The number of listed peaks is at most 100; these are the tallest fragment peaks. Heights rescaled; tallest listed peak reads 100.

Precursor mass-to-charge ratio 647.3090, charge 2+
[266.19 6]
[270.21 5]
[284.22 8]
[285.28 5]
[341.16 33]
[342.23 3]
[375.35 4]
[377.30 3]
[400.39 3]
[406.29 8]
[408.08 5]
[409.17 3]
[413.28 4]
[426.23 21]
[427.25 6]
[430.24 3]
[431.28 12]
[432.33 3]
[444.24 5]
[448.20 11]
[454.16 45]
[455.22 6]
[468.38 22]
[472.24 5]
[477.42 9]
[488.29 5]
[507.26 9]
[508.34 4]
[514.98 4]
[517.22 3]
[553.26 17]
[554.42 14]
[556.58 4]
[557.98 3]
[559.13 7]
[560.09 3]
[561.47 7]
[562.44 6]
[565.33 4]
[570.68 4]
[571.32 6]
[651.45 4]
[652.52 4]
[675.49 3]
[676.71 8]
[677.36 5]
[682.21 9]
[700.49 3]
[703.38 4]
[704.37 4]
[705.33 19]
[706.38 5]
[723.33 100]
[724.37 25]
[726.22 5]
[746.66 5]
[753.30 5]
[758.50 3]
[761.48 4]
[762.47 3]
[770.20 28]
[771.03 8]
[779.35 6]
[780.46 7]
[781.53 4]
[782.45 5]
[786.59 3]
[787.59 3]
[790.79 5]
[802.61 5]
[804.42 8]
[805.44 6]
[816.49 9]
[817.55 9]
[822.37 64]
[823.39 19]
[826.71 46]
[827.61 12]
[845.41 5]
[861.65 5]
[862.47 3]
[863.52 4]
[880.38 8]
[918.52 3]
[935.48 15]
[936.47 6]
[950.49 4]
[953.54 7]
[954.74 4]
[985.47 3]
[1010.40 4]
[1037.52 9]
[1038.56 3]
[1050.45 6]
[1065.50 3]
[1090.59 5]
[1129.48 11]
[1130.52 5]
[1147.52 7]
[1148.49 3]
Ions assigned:
266.19 → y2-H2O
284.22 → y2
341.16 → b4-H2O
431.28 → y3
432.33 → y3 13C
454.16 → b5-H2O
455.22 → b5-H2O 13C
468.38 → y7^2+
472.24 → b5
553.26 → b6-H2O
571.32 → b6
682.21 → b7-H2O
705.33 → y5-H2O
723.33 → y5
724.37 → y5 13C
804.42 → y6-H2O
822.37 → y6
823.39 → y6 13C
845.41 → b8-H2O
935.48 → y7
936.47 → y7 13C
1010.40 → b9
1050.45 → y8
1129.48 → b10-H2O
1130.52 → b10-H2O 13C
Match: EGGDLVEYFHK, probability 0.99
Modifications: none | Precursor error: -0.2 ppm | Intensity explained: 49% | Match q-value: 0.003

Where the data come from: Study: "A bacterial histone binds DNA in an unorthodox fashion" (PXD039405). Conditions of this sample: organism: Bdellovibrio bacteriovorus; material: cells; extract: sucrose gradient top fraction (soluble cytosolic proteins); method: LTQ Orbitrap Velos, CID, 120 min stepped gradient. Proteins were cut into peptides with trypsin. Fragmentation mode: CID. Expect fragment mass errors of up to 0.5 m/z.